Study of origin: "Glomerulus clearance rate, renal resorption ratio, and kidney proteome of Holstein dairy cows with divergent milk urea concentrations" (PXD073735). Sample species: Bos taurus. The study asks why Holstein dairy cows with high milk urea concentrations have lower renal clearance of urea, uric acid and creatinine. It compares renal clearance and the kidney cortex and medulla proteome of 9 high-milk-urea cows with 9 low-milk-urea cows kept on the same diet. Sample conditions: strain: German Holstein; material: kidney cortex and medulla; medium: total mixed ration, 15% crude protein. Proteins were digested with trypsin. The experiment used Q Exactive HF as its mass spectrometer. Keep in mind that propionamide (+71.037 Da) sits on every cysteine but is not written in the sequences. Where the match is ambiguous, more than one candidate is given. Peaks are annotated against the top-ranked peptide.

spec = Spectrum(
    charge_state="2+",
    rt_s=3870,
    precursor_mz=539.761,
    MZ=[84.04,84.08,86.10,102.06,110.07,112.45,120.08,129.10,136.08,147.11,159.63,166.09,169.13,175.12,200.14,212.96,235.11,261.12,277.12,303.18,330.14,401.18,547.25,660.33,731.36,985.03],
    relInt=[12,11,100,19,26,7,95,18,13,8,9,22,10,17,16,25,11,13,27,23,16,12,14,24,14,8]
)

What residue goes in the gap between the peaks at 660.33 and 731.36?
The gap amounts to 71.03; the matching residue is alanine (A) at residue mass 71.04.

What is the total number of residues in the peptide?
10 residues.

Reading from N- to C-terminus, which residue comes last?
Arginine, R.

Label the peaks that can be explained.
y1 175.12
y3 303.18
y5 547.25
y6 660.33
y7 731.36
b2 261.12
b3-H2O 330.14
b4-H2O 401.18
internal FS 235.11
immonium E-H2O 84.04
immonium L/I 86.10
immonium E 102.06
immonium F 120.08

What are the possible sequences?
{"[+42.0106]-AFSALEDGAR": "very strong, 99%"}

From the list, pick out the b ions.
b2.

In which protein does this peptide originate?
RING finger and CHY zinc finger domain-containing protein 1 (RCHY1, A4IFE2), residues 2 to 11.